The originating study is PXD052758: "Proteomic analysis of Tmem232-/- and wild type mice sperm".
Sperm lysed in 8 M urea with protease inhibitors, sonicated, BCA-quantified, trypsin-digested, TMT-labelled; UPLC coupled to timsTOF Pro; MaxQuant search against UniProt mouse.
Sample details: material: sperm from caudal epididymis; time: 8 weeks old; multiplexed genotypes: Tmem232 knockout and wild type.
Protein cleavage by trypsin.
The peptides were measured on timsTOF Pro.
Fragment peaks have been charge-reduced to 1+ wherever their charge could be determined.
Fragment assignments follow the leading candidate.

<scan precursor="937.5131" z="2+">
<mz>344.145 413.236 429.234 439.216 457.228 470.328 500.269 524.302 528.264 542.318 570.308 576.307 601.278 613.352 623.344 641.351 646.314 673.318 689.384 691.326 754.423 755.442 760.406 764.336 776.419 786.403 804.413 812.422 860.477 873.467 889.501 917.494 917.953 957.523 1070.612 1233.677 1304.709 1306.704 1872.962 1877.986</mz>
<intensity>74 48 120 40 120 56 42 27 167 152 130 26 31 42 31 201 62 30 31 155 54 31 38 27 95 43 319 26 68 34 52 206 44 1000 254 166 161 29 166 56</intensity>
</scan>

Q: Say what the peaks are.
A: 470.328 [y4], 860.477 [y8], 957.523 [y9 +P], 1070.612 [y10 +L], 1233.677 [y11 +Y], 1304.709 [y12 +A], 344.145 [b3 +LDD], 457.228 [b4 +L], 570.308 [b5 +L], 641.351 [b6 +A], 804.413 [b7 +Y], 917.494 [b8 +L], 755.442 [y7-H2O], 439.216 [b4-H2O], 623.344 [b6-H2O], 786.403 [b7-H2O], 429.234 [a4], 542.318 [a5], 613.352 [a6], 776.419 [a7], 889.501 [a8], 413.236 [internal DLLA]

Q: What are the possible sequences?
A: LDDLLAYLPSSDTPLLK (99%)

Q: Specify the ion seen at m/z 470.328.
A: m/z: 470.328 | Ion: y4 | Description: the last 4 residues (PLLK), charge 1+